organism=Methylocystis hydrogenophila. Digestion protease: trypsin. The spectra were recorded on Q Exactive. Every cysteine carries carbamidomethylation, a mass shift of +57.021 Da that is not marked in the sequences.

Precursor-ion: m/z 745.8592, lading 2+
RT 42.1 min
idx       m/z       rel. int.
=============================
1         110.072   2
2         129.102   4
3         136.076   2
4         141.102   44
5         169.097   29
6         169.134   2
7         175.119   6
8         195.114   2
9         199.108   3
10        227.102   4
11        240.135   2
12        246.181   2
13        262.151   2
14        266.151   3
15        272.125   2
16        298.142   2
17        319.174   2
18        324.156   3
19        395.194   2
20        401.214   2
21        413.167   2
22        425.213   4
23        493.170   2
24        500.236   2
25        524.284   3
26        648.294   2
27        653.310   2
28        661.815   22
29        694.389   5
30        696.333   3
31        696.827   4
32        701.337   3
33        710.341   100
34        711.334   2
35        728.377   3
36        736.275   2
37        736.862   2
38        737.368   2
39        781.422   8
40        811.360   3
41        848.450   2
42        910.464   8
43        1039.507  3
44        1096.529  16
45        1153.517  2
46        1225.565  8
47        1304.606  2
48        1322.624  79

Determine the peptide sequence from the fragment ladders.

The 2+ precursor ion, m/z 745.8592, has neutral mass 1489.704 Da.

y ladder, starting at 19.018 for water plus a proton, read from the C-terminus:
y1 175.119: +156.101 = R
y2 262.151: +87.032 = S
y3 425.213: +163.062 = Y
y4 524.284: +99.071 = V
y6 694.389: +170.105 = possibly A + V, or G + L/I (order not shown)
y7 781.422: +87.033 = S
y8 910.464: +129.042 = E
y9 1039.507: +129.043 = E
y10 1096.529: +57.022 = G
y11 1225.565: +129.036 = E
y12 1322.624: +97.059 = P
The last y ion falls 168.09 short of MH+, which corresponds to possibly A + P (order not shown)

The b ladder begins at 1.007 (a proton) and is read from the N-terminus:
b2 169.097: +168.090 = possibly A + P (order not shown)
b3 266.151: +97.054 = P
b4 395.194: +129.043 = E

Sequence with mass gaps: {168.090}PEGEES{170.105}VYSR.

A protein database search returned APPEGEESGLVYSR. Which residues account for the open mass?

168.090: AP, 168.090 by calculation
170.105: GL, 170.106 by calculation
Peptide mass: 1489.705 Da (calculated).

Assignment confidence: 0.99
Fragment ions: imm. Y 136.076, a2 141.102, b2 169.097, y1 175.119, internal PP 195.114, internal PE-CO 199.108, internal PE 227.102, y2 262.151, b3 266.151, internal PPE 324.156, b4 395.194, internal PEGE 413.167, y3 425.213, y4 524.284, y12++ 661.815, y6 694.389, y13-H2O++ 701.337, y13++ 710.341, prec-H2O++ 736.862, prec-H2O++ iso1 737.368, y7 781.422, y8 910.464, y9 1039.507, y10 1096.529, y11 1225.565, y12-H2O 1304.606, y12 1322.624